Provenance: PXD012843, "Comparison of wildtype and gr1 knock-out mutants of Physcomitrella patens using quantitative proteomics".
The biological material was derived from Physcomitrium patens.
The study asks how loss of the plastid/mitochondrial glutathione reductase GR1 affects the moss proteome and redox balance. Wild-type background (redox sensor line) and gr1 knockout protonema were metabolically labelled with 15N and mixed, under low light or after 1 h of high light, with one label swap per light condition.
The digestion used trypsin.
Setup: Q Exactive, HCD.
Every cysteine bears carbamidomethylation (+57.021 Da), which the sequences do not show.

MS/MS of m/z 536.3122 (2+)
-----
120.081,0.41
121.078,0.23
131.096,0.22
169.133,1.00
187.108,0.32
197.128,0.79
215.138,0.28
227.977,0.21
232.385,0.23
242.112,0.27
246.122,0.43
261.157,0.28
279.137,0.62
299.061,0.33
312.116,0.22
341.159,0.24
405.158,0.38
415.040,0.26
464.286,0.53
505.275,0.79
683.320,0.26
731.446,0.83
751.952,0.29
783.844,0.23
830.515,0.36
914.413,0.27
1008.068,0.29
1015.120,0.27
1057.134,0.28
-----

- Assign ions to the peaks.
  y3 +GGK (261.157), y5 +PF (505.275), y7 +IL (731.446), y8 +V (830.515), y9(2+) +P (464.286), b3 +GSP (242.112), y2-NH3 (187.108), immonium F (120.081)

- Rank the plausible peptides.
  GSPVILPFGGK
Reliability: 99%
Other possibilities: none close

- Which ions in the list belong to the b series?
  b3.

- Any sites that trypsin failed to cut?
  It has none.

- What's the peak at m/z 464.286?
  At m/z 464.286: y9(2+), corresponding to the last 9 residues (PVILPFGGK), charge 2+.

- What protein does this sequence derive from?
  allene-oxide cyclase (LOC112280616, A9RB27), residues 25 to 35; it is shared, with other genes numbering 1.